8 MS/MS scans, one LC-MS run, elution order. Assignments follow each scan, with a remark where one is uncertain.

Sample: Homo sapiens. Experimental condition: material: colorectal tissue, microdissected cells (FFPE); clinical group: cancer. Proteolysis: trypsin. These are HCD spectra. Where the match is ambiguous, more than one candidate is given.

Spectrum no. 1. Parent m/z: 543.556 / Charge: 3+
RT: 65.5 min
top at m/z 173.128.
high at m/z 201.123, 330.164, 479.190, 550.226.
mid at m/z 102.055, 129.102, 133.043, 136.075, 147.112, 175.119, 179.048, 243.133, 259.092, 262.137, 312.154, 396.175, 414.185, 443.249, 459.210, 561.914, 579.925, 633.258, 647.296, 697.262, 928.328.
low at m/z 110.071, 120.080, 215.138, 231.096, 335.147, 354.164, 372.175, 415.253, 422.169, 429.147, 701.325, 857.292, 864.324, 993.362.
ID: TVEEIEAC(+57.02)M(+15.99)AGC(+57.02)DK - 99%
Explained intensity: 69%
Neutral mass: 1627.646 Da
Residues whose order the peaks leave open: T1-V2, I5-E6
Annotated peaks: imm E 102.055 | y1-H2O 129.102 | imm C(cam) 133.043 | y1 147.112 | a2 173.128 | b2 201.123 | internal EI-CO 215.138 | y4-H2O++ 231.096 | internal EI 243.133 | internal EE 259.092 | y2 262.137 | b3-H2O 312.154 | b3 330.164 | internal EEI-H2O 354.164 | internal EEI 372.175 | y3 422.169 | y7++ 429.147 | b4 459.210 | y4 479.190 | y5 550.226 | y6 697.262 | y7 857.292 | y8 928.328

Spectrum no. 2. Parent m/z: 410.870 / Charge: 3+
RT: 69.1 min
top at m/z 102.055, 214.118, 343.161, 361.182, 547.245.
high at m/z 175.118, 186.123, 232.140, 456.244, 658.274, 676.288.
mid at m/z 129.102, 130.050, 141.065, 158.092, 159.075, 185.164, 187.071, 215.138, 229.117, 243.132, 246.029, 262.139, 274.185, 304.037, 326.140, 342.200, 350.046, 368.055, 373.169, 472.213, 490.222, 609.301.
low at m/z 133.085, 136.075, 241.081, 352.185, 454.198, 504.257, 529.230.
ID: NVELVEGEEGR - 99%
Explained intensity: 78%
Neutral mass: 1229.588 Da
Residues whose order the peaks leave open: N1-V2
Annotated peaks: imm E 102.055 | y1-NH3 158.092 | internal EG-CO 159.075 | y1 175.118 | a2 186.123 | internal EG 187.071 | b2 214.118 | internal EL-CO 215.138 | internal VE 229.117 | y2 232.140 | internal EL 243.132 | internal VEL 342.200 | b3 343.161 | y3 361.182 | b4 456.244 | y4-H2O 472.213 | y4 490.222 | y5-H2O 529.230 | y5 547.245 | y6-H2O 658.274 | y6 676.288

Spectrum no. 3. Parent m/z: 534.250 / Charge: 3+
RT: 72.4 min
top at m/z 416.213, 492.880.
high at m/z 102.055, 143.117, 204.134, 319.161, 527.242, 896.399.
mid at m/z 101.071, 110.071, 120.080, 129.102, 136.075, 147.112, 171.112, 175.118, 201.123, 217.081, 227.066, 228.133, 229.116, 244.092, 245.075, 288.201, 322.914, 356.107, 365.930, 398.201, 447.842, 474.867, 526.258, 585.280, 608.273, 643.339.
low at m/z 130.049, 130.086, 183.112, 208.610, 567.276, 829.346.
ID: EVLNEEDEVQPN(+0.98)GK - 99%
Explained intensity: 46%
Neutral mass: 1599.728 Da
Residues whose order the peaks leave open: E1-V2, L3-E5, E6-D7, V9-Q10
Annotated peaks: imm Q 101.071 | a1 102.055 | y1-H2O 129.102 | y1-NH3 130.086 | y1 147.112 | a2 201.123 | y2 204.134 | y4++ 208.610 | b2 229.116 | y3 319.161 | y4-H2O 398.201 | y4 416.213 | y5-NH3 527.242 | b5-H2O 567.276 | b5 585.280 | y6 643.339 | b7 829.346

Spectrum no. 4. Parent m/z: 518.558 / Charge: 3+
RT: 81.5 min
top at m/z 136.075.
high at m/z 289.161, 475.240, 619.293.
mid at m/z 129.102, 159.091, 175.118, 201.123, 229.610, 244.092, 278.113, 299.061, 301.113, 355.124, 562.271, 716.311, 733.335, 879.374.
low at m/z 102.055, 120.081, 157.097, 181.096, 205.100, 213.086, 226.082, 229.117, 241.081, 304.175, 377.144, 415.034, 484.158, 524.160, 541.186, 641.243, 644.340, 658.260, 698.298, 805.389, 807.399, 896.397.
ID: EENEGVYNGSWGGR - 99%
Explained intensity: 78%
Neutral mass: 1552.652 Da
Residues whose order the peaks leave open: E1-V6
Annotated peaks: a1 102.055 | internal GV-CO 129.102 | imm Y 136.075 | internal GV 157.097 | imm W 159.091 | y1 175.118 | internal EN-H2O 226.082 | y4-NH3++ 229.610 | b2-H2O 241.081 | internal EN 244.092 | internal YN 278.113 | y3 289.161 | internal NEG 301.113 | b3-H2O 355.124 | y4 475.240 | b5-H2O 541.186 | y5 562.271 | y6 619.293 | b6-NH3 641.243 | b6 658.260 | y7-NH3 716.311 | y7 733.335 | y8-NH3 879.374 | y8 896.397

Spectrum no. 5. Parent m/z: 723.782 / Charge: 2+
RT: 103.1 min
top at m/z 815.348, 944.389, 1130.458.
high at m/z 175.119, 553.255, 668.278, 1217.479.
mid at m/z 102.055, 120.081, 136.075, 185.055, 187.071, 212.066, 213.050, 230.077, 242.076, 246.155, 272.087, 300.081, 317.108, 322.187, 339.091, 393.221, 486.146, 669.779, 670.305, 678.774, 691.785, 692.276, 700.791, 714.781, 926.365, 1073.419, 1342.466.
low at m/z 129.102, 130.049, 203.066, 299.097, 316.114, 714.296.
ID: NN(+0.98)SGEEFDC(+57.02)AFR - 55%; N(+0.98)NSGEEFDC(+57.02)AFR - 45%
Neutral mass: 1445.549 Da
Annotated peaks (best match): imm E 102.055 | imm F 120.081 | y1 175.119 | internal N(+0.98)S-H2O 185.055 | internal GE 187.071 | internal N(+0.98)S 203.066 | b2-H2O 212.066 | b2-NH3 213.050 | b2 230.077 | b3-H2O 299.097 | b3-NH3 300.081 | internal GEE 316.114 | b3 317.108 | y2 322.187 | y3 393.221 | b5-NH3 486.146 | y4 553.255 | y5 668.278 | precursor-H2O++ 714.781 | y6 815.348 | y7 944.389 | y8 1073.419 | y9 1130.458 | y10 1217.479

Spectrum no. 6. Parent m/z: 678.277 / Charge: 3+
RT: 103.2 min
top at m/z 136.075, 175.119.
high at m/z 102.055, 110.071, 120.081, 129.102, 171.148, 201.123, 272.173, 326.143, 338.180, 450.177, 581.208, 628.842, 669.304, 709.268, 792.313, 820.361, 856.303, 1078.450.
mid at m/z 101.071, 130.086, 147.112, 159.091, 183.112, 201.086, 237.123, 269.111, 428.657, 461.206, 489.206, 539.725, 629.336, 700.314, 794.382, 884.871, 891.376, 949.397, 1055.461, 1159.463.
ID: TSHYPYAEEVM(+15.99)QMC(+57.02)DR - 99%
Explained intensity: 57%
Neutral mass: 2031.809 Da
Residues whose order the peaks leave open: T1-H3, P5-A7, C14-D15
Annotated peaks: imm Q 101.071 | imm E 102.055 | imm H 110.071 | imm Y 136.075 | y1 175.119 | internal AE 201.086 | b3 326.143 | y6++ 428.657 | y3 450.177 | b4 489.206 | b9++ 539.725 | y4 581.208 | y5 709.268 | b13++ 792.313 | b7 820.361 | y6 856.303 | y7-CH4SO 891.376 | b8 949.397 | b9 1078.450

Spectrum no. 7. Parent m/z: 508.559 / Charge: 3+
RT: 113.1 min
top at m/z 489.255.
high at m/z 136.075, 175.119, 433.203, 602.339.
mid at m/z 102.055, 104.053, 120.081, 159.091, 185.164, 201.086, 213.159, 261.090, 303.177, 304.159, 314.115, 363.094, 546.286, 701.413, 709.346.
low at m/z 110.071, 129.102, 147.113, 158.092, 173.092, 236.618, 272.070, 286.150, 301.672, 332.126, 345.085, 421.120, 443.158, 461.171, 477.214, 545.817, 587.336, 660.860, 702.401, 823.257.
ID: EAMEC(+57.02)SDVIWQR - 99%
Explained intensity: 68%
Neutral mass: 1522.655 Da
Residues whose order the peaks leave open: E1-A2, C5-D7
Annotated peaks: a1 102.055 | imm M 104.053 | y1-NH3 158.092 | imm W 159.091 | a2 173.092 | y1 175.119 | internal VI-CO 185.164 | b2 201.086 | internal VI 213.159 | y3-NH3++ 236.618 | internal ME 261.090 | y2-NH3 286.150 | y4++ 301.672 | y2 303.177 | b3-H2O 314.115 | b3 332.126 | internal C(+57.02)SD-H2O 345.085 | internal C(+57.02)SD 363.094 | internal MEC(+57.02) 421.120 | b4-H2O 443.158 | b4 461.171 | y3 489.255 | y4 602.339 | y5 701.413 | b7 823.257

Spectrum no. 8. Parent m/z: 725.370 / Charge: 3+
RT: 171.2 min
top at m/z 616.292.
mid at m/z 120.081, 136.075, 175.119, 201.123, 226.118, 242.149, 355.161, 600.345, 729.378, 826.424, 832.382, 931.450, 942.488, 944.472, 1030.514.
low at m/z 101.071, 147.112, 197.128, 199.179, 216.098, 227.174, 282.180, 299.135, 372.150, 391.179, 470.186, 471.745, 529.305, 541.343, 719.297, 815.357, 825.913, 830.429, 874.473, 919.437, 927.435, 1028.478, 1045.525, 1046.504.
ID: IN(+0.98)NAAFEAVVVTNTIPQEDK - 60%; INN(+0.98)AAFEAVVVTNTIPQEDK - 40%
Neutral mass: 2173.088 Da
Annotated peaks (best match): imm Q 101.071 | imm F 120.081 | y1 147.112 | a2 201.123 | internal TN 216.098 | internal PQ 226.118 | internal PQE 355.161 | internal N(+0.98)NAA 372.150 | y3 391.179 | internal PQED 470.186 | y5 616.292 | y6 729.378 | b8-NH3 815.357 | y7 830.429 | b8 832.382 | y8-NH3 927.435 | b9 931.450 | y8 944.472 | y9-NH3 1028.478 | b10 1030.514 | y9 1045.525